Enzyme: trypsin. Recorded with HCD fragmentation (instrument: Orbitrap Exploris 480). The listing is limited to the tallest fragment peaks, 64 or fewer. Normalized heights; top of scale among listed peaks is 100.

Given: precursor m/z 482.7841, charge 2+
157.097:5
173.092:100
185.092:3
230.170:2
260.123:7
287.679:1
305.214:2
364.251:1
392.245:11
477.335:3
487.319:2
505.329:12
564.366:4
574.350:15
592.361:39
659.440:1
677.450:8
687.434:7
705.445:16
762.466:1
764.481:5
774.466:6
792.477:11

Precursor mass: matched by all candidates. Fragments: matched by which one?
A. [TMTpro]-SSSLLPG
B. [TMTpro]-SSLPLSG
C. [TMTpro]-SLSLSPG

Which one? C, [TMTpro]-SLSLSPG. The number of matched b and y ions is 3 for A, 2 for B and 7 for C.

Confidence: very high
Peak identities: 173.09 y2, 592.36 b3, 705.45 b4, 574.35 b3-18, 505.33 b2, 392.25 b1, 792.48 b5, 677.45 a4, 260.12 y3, 687.43 b4-18, 774.47 b5-18, 764.48 a5, 157.10 internal SP-28, 564.37 a3, 185.09 internal SP, 477.34 a2, 487.32 b2-18, 305.21 whole tag, 364.25 a1